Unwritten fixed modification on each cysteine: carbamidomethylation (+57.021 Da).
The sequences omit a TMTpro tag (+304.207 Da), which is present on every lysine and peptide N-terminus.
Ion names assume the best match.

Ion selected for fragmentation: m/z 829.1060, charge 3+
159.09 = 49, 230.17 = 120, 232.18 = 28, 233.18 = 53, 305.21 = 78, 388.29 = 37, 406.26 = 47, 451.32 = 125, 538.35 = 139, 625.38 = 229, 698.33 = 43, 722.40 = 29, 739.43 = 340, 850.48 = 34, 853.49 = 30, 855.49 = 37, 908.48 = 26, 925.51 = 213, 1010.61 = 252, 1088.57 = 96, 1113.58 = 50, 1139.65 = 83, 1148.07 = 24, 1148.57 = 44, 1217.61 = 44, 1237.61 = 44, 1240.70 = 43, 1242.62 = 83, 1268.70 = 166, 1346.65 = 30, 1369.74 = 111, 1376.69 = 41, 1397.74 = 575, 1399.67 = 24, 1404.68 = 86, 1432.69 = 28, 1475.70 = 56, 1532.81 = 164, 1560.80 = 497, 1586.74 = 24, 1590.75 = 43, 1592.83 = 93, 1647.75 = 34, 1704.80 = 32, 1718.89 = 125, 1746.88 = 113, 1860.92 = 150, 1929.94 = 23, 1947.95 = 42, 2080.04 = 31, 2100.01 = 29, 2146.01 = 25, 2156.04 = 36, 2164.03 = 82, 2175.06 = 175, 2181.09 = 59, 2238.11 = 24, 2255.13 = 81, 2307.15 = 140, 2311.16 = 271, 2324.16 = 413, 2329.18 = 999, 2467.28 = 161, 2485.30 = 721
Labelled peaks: 451.32 y1 +K, 538.35 y2 +S, 625.38 y3 +S, 739.43 y4 +N, 925.51 y5 +W, 1088.57 y6 +Y, 1217.61 y7 +E, 1346.65 y8 +E, 1475.70 y9 +E, 1647.75 y11 +GD, 2080.04 y12 +K, 406.26 b1 +T, 1010.61 b4 +KGD, 1139.65 b5 +E, 1268.70 b6 +E, 1397.74 b7 +E, 1560.80 b8 +Y, 1746.88 b9 +W, 1860.92 b10 +N, 1947.95 b11 +S, 722.40 y4-NH3, 908.48 y5-NH3, 1929.94 b11-H2O, 1240.70 a6, 1369.74 a7, 1532.81 a8, 1718.89 a9, 2485.30 parent, 159.09 imm(W), 305.21 whole tag
Best candidate: TKGDEEEYWNSSK
Conf.: 99%
Modifications: only the fixed ones; Formula: C91[13C]21H172N20[15N]6O36; Monoisotopic mass: 2484.2954 Da; Order taken from the database: G3-D4

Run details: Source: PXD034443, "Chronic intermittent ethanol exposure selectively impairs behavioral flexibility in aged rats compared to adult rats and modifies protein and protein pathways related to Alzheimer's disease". This sample is of Rattus norvegicus origin. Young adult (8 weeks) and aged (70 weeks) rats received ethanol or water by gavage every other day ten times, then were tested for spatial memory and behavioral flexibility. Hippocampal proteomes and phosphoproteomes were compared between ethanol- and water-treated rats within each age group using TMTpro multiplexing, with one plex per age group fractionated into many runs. Sample conditions: material: hippocampus; time: young adult (8 weeks old at start); tmt mix: ethanol gavage and water gavage rats; fraction: 23. Protease: trypsin. MS/MS acquired on Q Exactive HF.